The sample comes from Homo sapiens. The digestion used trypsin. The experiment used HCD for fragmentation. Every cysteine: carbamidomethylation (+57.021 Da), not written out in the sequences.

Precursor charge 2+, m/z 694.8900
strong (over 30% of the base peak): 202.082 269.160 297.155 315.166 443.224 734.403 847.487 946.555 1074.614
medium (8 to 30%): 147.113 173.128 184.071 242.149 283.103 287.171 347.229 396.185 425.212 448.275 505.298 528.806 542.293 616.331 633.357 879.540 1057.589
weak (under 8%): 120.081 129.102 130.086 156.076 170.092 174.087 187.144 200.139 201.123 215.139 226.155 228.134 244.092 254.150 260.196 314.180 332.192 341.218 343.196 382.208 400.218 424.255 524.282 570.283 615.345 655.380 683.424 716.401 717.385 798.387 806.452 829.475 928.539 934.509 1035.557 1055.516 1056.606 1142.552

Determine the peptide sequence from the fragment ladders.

Precursor record: m/z 694.8900 | charge 2+ | neutral mass 1387.765 Da.

y ladder, starting at 19.018 for water plus a proton, read from the C-terminus:
y1 147.113: +128.095 = K
y2 260.196: +113.083 = L/I
y3 347.229: +87.033 = S
y4 448.275: +101.046 = T
y5 505.298: +57.023 = G
y6 633.357: +128.059 = Q
y7 734.403: +101.046 = T
y8 847.487: +113.084 = L/I
y9 946.555: +99.068 = V
y10 1074.614: +128.059 = Q
MH+ - last y ion: 314.16 = a gap that could be K + W

The b-ion series, read from the N-terminus, with a start of 1.007 (one proton):
b2 202.082: +201.075 = a gap that could be N + S
b3 315.166: +113.084 = L/I
b4 443.224: +128.058 = Q
b5 542.293: +99.069 = V
b6 655.380: +113.087 = L/I

Combined: [201.075 Da]LQVLTQGTSLK. These steps give only the mass of each gap. L is written for L/I.

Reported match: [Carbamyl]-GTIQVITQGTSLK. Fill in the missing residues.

Gap 201.075 -> [Carbamyl]-GT (201.075)
The peptide's calculated mass is 1387.767 Da.

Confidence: 99%
Interpreted peaks:
y8	847.487
y9	946.555
y7	734.403
y10	1074.614
b3	315.166
b3-H2O	297.155
b4	443.224
b2	202.082
y5	505.298
b5	542.293
y10-NH3	1057.589
b4-H2O	425.212
a3	287.171
internal IQ	242.149
y6	633.357
y3	347.229
y10-H2O++	528.806
b2-H2O	184.071
internal SL-CO	173.128
y6-NH3	616.331
y4	448.275
y1	147.113
internal QV	228.134
y10-H2O	1056.606
internal QV-CO	200.139
internal IQV	341.218
internal TI-CO	187.144
internal TIQ	343.196
y8-H2O	829.475
a2	174.087
internal SL	201.123
internal TI	215.139
y2	260.196
y9-H2O	928.539
b6	655.380
y1-NH3	130.086
y6-H2O	615.345
b5-H2O	524.282
y1-H2O	129.102
internal ITQG	400.218